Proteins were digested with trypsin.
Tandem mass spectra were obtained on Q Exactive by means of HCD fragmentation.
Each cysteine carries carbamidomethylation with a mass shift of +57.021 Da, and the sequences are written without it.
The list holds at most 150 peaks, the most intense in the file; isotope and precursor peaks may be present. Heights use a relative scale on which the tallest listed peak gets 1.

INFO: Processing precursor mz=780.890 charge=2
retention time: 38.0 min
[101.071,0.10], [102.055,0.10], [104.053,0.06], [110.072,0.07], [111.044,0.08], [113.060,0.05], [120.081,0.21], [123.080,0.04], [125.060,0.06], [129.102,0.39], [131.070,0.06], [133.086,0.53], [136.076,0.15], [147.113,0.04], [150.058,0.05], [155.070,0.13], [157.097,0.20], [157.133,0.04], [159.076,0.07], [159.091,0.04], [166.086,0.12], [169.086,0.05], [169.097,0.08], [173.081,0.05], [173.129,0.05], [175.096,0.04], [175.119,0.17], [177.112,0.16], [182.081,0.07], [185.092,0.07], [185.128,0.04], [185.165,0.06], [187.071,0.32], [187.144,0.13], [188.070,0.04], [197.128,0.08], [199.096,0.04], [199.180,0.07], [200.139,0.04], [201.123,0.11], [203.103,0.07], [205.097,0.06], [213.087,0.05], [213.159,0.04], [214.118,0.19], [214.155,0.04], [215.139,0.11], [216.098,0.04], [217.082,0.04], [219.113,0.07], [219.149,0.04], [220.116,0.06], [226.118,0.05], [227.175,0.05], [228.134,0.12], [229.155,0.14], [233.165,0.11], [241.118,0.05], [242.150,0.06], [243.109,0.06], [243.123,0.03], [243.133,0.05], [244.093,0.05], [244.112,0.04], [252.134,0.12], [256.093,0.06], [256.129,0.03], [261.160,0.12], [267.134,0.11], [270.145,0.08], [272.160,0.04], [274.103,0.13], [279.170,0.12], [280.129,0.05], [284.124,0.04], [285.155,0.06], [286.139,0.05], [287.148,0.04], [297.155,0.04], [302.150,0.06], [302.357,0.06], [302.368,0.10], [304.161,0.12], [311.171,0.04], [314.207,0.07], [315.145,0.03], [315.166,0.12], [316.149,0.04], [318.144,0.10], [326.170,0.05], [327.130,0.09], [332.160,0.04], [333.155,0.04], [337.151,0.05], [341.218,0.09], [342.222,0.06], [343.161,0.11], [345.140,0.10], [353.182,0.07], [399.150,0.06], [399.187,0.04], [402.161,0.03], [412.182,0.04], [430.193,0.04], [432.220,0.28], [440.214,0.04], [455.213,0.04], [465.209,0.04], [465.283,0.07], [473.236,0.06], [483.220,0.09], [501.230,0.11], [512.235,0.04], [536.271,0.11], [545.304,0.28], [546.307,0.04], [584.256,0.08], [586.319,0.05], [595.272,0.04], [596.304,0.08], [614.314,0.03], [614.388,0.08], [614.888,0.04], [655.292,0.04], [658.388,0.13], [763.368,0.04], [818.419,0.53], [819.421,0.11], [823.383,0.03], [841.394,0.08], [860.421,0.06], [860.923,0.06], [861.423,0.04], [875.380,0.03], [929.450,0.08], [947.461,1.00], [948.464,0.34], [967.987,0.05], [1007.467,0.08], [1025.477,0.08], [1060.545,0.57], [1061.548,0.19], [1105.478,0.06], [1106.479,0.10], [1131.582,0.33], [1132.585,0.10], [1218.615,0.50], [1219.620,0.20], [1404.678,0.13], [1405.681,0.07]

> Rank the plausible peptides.
GVGESAIECIIQER 0.99

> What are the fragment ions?
175.12 y1, 304.16 y2, 432.22 y3, 545.30 y4, 658.39 y5, 818.42 y6, 947.46 y7, 1060.55 y8, 1131.58 y9, 1218.62 y10, 1404.68 y12, 157.10 b2, 214.12 b3, 343.16 b4, 430.19 b5, 501.23 b6, 614.31 b7, 929.45 y7-H2O, 412.18 b5-H2O, 483.22 b6-H2O, 596.30 b7-H2O, 129.10 a2, 315.17 a4, 473.24 a6, 586.32 a7, 157.13 internal AI-CO, 159.08 internal SA, 185.13 internal AI, 187.07 internal GE, 199.18 internal II-CO, 214.16 internal IQ-CO, 215.14 internal IE-CO, 217.08 internal ES, 227.18 internal II, 242.15 internal IQ, 243.13 internal IE, 256.09 internal GES-H2O, 272.16 internal SAI, 274.10 internal GES, 286.14 internal VGE, 345.14 internal GESA, 101.07 imm. Q, 102.06 imm. E, 546.31 y4 M+1, 819.42 y6 M+1, 948.46 y7 M+1, 1061.55 y8 M+1, 1132.59 y9 M+1, 1219.62 y10 M+1, 1405.68 y12 M+1